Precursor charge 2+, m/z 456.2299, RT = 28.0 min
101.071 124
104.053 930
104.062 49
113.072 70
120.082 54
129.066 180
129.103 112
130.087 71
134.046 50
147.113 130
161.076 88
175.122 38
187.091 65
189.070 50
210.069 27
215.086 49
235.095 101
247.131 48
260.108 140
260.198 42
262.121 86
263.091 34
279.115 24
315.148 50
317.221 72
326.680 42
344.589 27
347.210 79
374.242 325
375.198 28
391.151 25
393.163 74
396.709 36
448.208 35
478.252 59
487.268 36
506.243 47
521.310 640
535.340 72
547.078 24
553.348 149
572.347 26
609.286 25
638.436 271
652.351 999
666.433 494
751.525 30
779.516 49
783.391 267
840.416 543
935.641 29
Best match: AGMMFGGIK (0.99)
PTMs: none; Chemical formula: C40H66N10O10S2; Theoretical neutral mass: 910.4405 Da; Explained intensity: 72%; Observed mass: 910.445 Da
Fragment annotation:
ion	m/z
a2	101.071
immonium M	104.053
immonium F	120.082
b2	129.066
y1-H2O	129.103
y1-NH3	130.087
y1	147.113
internal GM-CO	161.076
internal GM	189.070
internal MM-CO	235.095
b3	260.108
y2	260.198
internal FGG	262.121
internal MM	263.091
internal MF	279.115
y3	317.221
y6 2+	326.680
y4	374.242
b4	391.151
internal MFGG	393.163
y5	521.310
y6	652.351
y7	783.391
y8	840.416

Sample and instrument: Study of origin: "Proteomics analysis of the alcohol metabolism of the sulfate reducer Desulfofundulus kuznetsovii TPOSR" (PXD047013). Taxonomy: Desulfofundulus sp. TPOSR. Cell pellets sonicated in Tris-HCl, reduced (DTT), denatured (urea), alkylated (acrylamide), protein aggregation capture on magnetic beads, trypsin digestion, C8 cleanup; nanoLC C18 50 min gradient, Orbitrap Exploris 480 MS/MS, label-free quantification. Conditions of this sample: strain: TPOSR (DSM 110707); genome: GCF_011393055.1; material: cells; treatment: lactate (20 mM) as electron donor; time: mid-exponential phase. Proteolytic enzyme: trypsin. The measurements used Orbitrap Exploris 480 as the mass spectrometer and HCD for fragmentation.